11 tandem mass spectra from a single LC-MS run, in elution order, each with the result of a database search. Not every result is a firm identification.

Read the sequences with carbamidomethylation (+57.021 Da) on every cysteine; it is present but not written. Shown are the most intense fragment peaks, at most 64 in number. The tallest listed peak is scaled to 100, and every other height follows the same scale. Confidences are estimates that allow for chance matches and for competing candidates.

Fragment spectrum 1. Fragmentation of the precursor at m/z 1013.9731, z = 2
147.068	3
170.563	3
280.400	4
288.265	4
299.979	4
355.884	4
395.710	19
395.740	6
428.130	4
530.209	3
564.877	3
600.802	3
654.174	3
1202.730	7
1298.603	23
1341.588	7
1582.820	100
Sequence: unknown

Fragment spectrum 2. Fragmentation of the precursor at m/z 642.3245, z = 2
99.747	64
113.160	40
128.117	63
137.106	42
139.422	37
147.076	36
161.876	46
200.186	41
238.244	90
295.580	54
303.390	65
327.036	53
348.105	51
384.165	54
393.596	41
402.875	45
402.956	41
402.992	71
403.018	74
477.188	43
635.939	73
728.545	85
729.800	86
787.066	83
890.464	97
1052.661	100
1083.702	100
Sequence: not identified

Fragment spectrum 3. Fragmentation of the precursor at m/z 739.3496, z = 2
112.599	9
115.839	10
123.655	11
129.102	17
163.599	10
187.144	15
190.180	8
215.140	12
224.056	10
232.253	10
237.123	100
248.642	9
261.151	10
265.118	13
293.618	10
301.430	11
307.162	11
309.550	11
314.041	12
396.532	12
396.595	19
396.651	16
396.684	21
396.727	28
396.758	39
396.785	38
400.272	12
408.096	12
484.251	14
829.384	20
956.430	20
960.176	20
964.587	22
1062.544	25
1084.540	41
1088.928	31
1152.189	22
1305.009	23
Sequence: TYESLDREHAEK - 0.65 or something else - 0.35
Peak identities: 129.102 (y1-H2O) | 237.123 (a2) | 265.118 (b2) | 484.251 (y4) | 1084.540 (y9)

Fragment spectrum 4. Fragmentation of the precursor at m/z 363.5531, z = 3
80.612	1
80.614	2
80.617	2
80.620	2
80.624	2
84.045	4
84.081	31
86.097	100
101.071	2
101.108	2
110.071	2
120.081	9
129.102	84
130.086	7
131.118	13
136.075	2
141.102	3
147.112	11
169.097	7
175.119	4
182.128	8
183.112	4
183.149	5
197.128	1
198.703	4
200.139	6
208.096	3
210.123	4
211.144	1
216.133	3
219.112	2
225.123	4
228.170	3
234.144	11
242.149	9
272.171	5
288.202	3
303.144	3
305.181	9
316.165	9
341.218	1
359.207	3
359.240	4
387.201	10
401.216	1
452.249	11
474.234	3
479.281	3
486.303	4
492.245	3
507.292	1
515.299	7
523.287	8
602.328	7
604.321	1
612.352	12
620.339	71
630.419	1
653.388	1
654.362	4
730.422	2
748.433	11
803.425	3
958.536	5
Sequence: no peptide assigned

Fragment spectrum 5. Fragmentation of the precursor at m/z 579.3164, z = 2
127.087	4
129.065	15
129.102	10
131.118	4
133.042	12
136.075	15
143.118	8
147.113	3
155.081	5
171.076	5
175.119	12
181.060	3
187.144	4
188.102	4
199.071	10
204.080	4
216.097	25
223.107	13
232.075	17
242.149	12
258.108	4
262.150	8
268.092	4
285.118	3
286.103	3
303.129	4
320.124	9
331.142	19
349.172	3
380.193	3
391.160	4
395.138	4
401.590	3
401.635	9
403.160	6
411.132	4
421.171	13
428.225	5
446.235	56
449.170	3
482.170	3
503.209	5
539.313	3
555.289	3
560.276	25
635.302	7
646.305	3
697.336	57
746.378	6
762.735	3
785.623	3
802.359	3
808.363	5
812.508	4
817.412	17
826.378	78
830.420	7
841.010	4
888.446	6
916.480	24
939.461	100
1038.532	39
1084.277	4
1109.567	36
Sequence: LQVAGEVANTR - 0.40 or something else - 0.60
Peak identities: 175.119 (y1) | 242.149 (b2) | 746.378 (y7) | 817.412 (y8) | 916.480 (y9)
Apparently also in the isolation window: TNSYCAVIEHNPSSR (3+, m/z 578.93): 216.097 (b2) | 262.150 (y2) | 303.129 (b3) | 446.235 (y4) | 560.276 (y5) | 697.336 (y6) | 826.378 (y7) | 939.461 (y8) | 1038.532 (y9) | 1109.567 (y10)

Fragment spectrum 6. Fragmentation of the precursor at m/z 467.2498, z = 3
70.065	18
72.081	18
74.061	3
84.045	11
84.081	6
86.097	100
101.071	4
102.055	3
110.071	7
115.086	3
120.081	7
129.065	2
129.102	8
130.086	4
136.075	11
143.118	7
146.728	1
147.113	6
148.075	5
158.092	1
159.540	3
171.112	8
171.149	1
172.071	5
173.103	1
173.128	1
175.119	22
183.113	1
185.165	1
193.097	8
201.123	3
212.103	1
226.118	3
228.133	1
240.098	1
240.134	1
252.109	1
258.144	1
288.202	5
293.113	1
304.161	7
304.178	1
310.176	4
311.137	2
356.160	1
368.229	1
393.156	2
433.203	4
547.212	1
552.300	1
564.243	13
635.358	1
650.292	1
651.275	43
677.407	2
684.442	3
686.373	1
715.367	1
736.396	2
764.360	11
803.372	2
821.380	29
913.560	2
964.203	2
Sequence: unassigned
Part of the spectrum fits: LGLSMEER (2+, m/z 467.74): 171.112 (b2) | 175.119 (y1) | 304.161 (y2) | 433.203 (y3) | 564.243 (y4) | 651.275 (y5) | 764.360 (y6) | 821.380 (y7)

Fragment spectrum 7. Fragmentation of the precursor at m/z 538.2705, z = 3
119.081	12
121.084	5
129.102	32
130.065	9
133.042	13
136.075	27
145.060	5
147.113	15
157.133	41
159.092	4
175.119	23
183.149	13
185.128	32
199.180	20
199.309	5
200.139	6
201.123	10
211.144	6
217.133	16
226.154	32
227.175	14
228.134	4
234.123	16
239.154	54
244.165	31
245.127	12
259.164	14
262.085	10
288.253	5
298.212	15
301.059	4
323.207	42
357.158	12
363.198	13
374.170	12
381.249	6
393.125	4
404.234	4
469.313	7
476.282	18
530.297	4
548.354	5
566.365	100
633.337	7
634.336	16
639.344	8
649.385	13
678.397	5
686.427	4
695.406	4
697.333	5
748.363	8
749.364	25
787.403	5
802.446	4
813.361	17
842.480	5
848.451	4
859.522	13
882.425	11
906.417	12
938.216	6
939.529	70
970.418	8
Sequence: DKM(ox)NLLNEYLTSR - 0.75 or something else - 0.25
Peak identities: 136.075 (imm Y) | 175.119 (y1) | 245.127 (y2-NH3) | 363.198 (y3) | 476.282 (y4) | 639.344 (y5) | 882.425 (y7)

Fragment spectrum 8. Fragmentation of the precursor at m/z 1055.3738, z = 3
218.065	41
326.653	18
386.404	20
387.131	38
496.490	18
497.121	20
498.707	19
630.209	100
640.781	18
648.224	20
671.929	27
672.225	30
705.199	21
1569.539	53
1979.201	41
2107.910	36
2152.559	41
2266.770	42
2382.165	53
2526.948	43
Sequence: no peptide assigned

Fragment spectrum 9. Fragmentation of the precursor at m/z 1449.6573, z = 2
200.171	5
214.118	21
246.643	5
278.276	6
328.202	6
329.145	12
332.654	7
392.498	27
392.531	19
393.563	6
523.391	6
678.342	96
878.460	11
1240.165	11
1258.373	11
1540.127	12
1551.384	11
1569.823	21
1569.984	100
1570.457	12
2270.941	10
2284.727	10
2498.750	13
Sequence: none found

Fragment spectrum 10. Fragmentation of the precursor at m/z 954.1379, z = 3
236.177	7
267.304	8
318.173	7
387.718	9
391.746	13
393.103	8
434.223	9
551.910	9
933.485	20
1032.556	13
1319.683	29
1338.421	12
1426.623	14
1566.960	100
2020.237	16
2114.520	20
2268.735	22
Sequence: AGATEENLDALEALTNSQVASDIIESAK - 0.60 or something else - 0.40
Peak identities: 434.223 (y4) | 933.485 (y9) | 1032.556 (y10)

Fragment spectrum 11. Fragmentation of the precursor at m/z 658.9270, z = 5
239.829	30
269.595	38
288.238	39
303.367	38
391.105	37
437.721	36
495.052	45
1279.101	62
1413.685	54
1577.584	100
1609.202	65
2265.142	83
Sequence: not identified

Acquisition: Organism(s): Schistosoma mansoni. Recorded for this sample: material: esophageal fragment of adult worm; time: adult, 45 days after mouse infection. Digestion protease: trypsin. Spectra were acquired on Q Exactive HF.